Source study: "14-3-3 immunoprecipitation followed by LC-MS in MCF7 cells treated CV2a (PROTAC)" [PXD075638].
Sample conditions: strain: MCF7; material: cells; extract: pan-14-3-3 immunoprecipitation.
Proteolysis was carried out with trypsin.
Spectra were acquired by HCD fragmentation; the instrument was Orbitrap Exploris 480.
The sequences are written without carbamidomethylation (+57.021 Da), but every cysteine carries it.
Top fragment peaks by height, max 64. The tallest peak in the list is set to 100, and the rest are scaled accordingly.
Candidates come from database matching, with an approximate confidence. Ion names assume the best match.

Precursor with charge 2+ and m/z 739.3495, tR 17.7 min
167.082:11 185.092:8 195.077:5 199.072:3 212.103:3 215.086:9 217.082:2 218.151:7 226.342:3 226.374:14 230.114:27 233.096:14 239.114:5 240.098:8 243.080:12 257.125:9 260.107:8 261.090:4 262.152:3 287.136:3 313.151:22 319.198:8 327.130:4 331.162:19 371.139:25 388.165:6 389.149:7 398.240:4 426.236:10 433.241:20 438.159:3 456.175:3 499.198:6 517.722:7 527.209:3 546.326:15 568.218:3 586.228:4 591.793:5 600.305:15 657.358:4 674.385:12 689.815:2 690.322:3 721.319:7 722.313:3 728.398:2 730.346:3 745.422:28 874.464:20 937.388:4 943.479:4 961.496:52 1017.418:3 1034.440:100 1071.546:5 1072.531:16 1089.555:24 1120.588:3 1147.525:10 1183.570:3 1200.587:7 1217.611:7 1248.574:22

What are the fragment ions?
961.496  y9+
745.422  y7+
371.139  b3-H2O+
1089.555  y10+
433.241  y4+
874.464  y8+
1072.531  y10-NH3+
546.326  y5+
600.305  y11-H2O++
233.096  a2+
243.080  b2-H2O+
674.385  y6+
257.125  int. QQ
319.198  y3+
260.107  int. MQ
1217.611  y11+
389.149  b3+
218.151  y2+
1200.587  y11-NH3+
388.165  int. MQQ
499.198  b4-H2O+
1071.546  y10-H2O+
943.479  y9-H2O+
657.358  y6-NH3+
261.090  b2+
586.228  b5-H2O+
287.136  int. NTA
730.346  parent-H2O++
199.072  int. SE-H2O
217.082  int. SE
728.398  y7-NH3+

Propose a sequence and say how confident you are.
{"EMQQSEAQINTAK": "99%"}

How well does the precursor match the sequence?
Error -2.3 ppm vs. calculated m/z 739.3512.

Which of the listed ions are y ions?
y2, y3, y4, y5, y6, y7, y8, y9, y10 and y11.

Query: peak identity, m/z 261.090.
m/z 261.090 is labelled b2+, which refers to the first 2 residues (EM), charge 1+.